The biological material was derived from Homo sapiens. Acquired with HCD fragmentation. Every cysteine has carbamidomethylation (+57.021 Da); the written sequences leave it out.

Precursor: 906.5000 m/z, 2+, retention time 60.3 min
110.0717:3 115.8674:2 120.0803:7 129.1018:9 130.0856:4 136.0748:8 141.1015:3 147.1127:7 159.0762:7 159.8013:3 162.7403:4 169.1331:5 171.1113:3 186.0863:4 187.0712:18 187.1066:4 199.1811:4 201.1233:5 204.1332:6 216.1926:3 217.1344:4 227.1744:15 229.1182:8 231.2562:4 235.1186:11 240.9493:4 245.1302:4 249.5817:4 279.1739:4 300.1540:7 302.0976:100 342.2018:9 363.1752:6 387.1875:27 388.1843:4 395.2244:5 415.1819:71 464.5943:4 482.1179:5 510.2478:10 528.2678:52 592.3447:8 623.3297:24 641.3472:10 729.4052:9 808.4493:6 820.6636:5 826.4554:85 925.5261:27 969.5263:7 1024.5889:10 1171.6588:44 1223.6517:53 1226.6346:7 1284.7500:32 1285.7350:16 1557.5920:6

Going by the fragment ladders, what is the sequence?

Taking the precursor at m/z 906.5000 with its charge of 2+, we get a neutral mass of 1810.985 Da.

The y ladder begins at 19.018 (water plus a proton) and is read from the C-terminus:
y1 147.1127: +128.0949 = K
y2 204.1332: +57.0205 = G
y? 592.3447: +388.2115 = a gap (residues unknown)
y? 729.4052: +137.0605 = H
y? 826.4554: +97.0502 = P
y? 925.5261: +99.0707 = V
y? 1024.5889: +99.0628 = V
y? 1171.6588: +147.0699 = F
y? 1284.7500: +113.0912 = L/I
From the last y ion to the whole peptide (MH+): 527.24 = a gap (residues unknown)

b ladder, starting at 1.007 for a proton, read from the N-terminus:
b? 187.0712: +186.0639 = a gap, perhaps W, or A + D, or E + G
b? 302.0976: +115.0264 = D
b? 415.1819: +113.0843 = L/I
b? 528.2678: +113.0859 = L/I
b? 641.3472: +113.0794 = L/I

Sequence with mass gaps: <gap 186.0639>DLLLFVVPH<gap 388.2115>GK. L is written for L/I.

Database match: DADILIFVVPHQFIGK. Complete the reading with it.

DA weighs 186.064, for the gap of 186.0639.
QFI weighs 388.211, for the gap of 388.2115.
Total: 1810.998 Da calculated, 1810.985 Da from the precursor.

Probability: 90%
What each peak is:
110.0717,immonium H
120.0803,immonium F
129.1018,y1-H2O
130.0856,y1-NH3
147.1127,y1
159.0762,a2
171.1113,IG internal
187.0712,b2
187.1066,y2-NH3
199.1811,IL-CO internal
201.1233,DI-CO internal
204.1332,y2
227.1744,IL internal
229.1182,DI internal
235.1186,PH internal
300.1540,ADI internal
302.0976,b3
342.2018,DIL internal
363.1752,PHQ internal
387.1875,a4
415.1819,b4
510.2478,PHQF internal
528.2678,b5
592.3447,y5
623.3297,PHQFI internal
641.3472,b6
729.4052,y6
826.4554,y7
925.5261,y8
1024.5889,y9
1171.6588,y10
1284.7500,y11